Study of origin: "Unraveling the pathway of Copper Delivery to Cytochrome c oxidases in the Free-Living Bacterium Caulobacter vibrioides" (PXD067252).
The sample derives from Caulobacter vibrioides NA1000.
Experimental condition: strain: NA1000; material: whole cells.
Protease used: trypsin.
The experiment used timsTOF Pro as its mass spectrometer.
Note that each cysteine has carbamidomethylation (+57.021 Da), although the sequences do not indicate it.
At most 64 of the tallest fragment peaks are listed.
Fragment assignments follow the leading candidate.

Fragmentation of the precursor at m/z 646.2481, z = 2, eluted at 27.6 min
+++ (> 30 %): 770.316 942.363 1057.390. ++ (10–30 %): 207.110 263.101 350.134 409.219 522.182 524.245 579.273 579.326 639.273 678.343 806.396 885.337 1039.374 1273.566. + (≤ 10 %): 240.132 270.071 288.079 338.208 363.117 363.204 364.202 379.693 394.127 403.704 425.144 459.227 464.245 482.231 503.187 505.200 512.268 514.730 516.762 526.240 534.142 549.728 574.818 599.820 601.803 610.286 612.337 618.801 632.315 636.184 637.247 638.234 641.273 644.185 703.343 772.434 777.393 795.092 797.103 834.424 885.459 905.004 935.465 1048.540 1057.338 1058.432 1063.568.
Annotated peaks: y3 (409.219); y4 (524.245); y5 (639.273); y6 (770.316); y7 (885.337); y8 (942.363); y9 (1057.390); b3 (350.134); b5 (522.182); y9-H2O (1039.374); a2 (207.110); prec-H2O^2+ (637.247); internal-FD (263.101); internal-DDY (394.127)
Candidate peptides:
1) SFDGDMDDYAR 99%
PTMs: none
Elemental formula: C53H74N14O22S
Theoretical neutral mass: 1290.4823 Da
Precursor mass error: -0.5 ppm
Intensity explained: 57%
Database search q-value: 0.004
Protein: ABC transporter ATP-binding protein (CCNA_01769, A0A0H3C913)
Protein positions: 505-515
Organism: Caulobacter vibrioides